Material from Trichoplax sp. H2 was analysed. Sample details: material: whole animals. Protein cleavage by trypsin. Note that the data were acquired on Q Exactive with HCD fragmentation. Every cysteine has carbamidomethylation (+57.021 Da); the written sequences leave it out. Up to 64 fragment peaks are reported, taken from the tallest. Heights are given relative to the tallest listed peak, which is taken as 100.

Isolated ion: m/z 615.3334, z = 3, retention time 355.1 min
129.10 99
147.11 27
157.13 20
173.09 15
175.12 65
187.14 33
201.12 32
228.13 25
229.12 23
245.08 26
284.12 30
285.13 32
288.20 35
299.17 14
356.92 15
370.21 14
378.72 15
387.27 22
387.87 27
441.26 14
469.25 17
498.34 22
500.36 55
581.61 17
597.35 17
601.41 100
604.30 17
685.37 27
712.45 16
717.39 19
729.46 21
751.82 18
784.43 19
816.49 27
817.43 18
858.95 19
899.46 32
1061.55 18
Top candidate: TLREQGVDESQTLVLR 0.99
Modifications: none
Elemental formula: C77H134N24O28
Calculated monoisotopic mass: 1842.9799 Da
Explained intensity: 45%
Bonds covered: 10 of 15
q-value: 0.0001
Protein match: FERM domain-containing protein (TRIADDRAFT_19795, B3RHY4)
Position in protein: 159-174
Neutral mass: 1842.978 Da
Stretches of unproven order: T1-G6
Interpreted peaks:
175.12,y1
288.20,y2
387.27,y3
500.36,y4
601.41,y5
729.46,y6
816.49,y7
685.37,b6
784.43,b7
899.46,b8
712.45,y6-NH3
187.14,a2
245.08,internal DE